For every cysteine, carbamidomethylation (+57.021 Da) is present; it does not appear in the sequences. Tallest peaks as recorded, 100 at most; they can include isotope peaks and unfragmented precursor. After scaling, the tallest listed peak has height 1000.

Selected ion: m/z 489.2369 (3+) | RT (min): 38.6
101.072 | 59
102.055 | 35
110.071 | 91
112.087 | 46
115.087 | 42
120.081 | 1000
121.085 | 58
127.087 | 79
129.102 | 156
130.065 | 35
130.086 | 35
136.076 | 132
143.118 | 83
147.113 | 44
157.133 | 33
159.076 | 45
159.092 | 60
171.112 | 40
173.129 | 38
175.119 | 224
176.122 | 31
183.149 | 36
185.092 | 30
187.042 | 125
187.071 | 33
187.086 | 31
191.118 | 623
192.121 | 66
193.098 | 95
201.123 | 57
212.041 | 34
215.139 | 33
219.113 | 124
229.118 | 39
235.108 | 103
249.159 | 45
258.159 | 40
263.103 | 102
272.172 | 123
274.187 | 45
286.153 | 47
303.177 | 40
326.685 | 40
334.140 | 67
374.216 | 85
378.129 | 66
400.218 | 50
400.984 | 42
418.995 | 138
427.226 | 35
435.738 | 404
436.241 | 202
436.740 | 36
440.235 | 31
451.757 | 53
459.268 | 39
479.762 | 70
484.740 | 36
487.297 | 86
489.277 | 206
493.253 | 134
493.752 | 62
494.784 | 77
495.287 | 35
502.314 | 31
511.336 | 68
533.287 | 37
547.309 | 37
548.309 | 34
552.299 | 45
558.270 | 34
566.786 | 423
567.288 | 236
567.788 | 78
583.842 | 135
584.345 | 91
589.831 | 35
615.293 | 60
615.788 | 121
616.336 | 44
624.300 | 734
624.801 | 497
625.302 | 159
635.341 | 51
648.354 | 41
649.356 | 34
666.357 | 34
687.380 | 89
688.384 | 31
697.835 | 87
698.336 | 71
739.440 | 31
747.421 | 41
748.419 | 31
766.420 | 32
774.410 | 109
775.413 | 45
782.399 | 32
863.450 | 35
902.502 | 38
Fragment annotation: 175.119 y1 +R, 272.172 y2 +P, 326.685 y5++ +SHR, 400.218 y6++ +F, 435.738 y7++ +A, 493.253 y8++ +D, 566.786 y9++ +F, 624.300 y10++ +D, 697.835 y11++ +F, 219.113 b2 +AF, 334.140 b3 +D, 635.341 y5-NH3, 782.399 y6-NH3, 427.226 y7-NH3++, 484.740 y8-NH3++, 558.270 y9-NH3++, 615.293 y10-H2O++, 615.788 y10-NH3++, 191.118 a2, 159.076 int. DA-CO, 187.071 int. DA, 235.108 int. FS, 263.103 int. FD, 378.129 int. DFD, 110.071 immonium H, 112.087 immonium R-NH3, 120.081 immonium F, 121.085 immonium F 13C, 176.122 y1 13C, 192.121 a2 13C, 436.241 y7++ 13C, 436.740 y7++ 13C2, 493.752 y8++ 13C, 567.288 y9++ 13C, 567.788 y9++ 13C2, 624.801 y10++ 13C, 625.302 y10++ 13C2, 698.336 y11++ 13C
First choice: AFDFDAFSHRPR
ID confidence: 0.99
Formula: C67H92N20O18 | Error: -0.7 ppm | Protein match: Amidohydrolase-related domain-containing protein (FRAAL3482, Q0RK34) | Position in protein: 372-383 | Taxon: Frankia alni | Observed mass: 1464.689 Da | Residues whose order the peaks leave open: S8-R10
Probably co-isolated: VWIYKGDIVQSR, charge 3, m/z 488.60; its peaks: 286.153 b2, 489.277 y4, 747.421 b6, 774.410 y7, 902.502 y8

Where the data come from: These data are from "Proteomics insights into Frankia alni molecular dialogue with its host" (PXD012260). The sample is from Frankia alni ACN14a. The sample: strain: ACN14a. The digest was prepared with trypsin. MS/MS acquired on Q Exactive.